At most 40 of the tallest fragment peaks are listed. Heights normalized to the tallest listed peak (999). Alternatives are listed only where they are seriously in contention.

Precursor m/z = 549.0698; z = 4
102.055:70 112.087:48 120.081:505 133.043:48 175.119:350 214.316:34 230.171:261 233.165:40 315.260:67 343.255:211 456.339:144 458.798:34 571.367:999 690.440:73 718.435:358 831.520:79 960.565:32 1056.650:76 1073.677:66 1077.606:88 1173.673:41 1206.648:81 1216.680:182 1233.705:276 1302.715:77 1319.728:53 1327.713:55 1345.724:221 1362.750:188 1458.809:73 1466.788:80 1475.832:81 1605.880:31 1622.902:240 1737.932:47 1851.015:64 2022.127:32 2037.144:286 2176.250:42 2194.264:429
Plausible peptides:
1. (tmt)-LIDFLEC(cam)GK(tmt)TNLRR (0.99)
Modified residues: a TMT 6/10/11-plex tag on the N-terminus, carbamidomethylation on C7 and a TMT 6/10/11-plex tag on K9 | Calculated monoisotopic mass: 2192.2505 Da | Precursor error: -0.2 ppm | Share of listed intensity explained: 78% | Cleavages seen: 8 of 13 | Protein match: Probable ATP-dependent RNA helicase DDX5 (DDX5, P17844) | Location: 228-241 | Taxon: Homo sapiens
Identified fragments:
175.119 y1
1073.677 y7
1233.705 y8
1362.750 y9
1475.832 y10
1622.902 y11
1737.932 y12
1851.015 y13
343.255 b1
456.339 b2
571.367 b3
718.435 b4
831.520 b5
960.565 b6
1056.650 y7-NH3
1216.680 y8-NH3
1345.724 y9-NH3
1458.809 y10-NH3
1605.880 y11-NH3
315.260 a1
690.440 a4
102.055 immonium E
112.087 immonium R-NH3
120.081 immonium F
133.043 immonium C(cam)
230.171 tag ion

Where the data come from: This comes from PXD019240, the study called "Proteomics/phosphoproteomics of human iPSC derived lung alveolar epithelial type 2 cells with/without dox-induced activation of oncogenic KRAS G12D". The sample derives from Homo sapiens. Sample conditions: strain: iPSC line with NKX2-1 GFP and SFTPC tdTomato reporters; material: iPSC-derived alveolar epithelial type 2 cells; genotype: doxycycline-inducible KRAS G12D in AAVS1; extract: whole proteome; tmt mix: doxycycline vs vehicle. Proteins were digested with trypsin. Which instrument? Q Exactive HF-X. Fragments with a clear isotope pattern were recalculated as singly charged ions.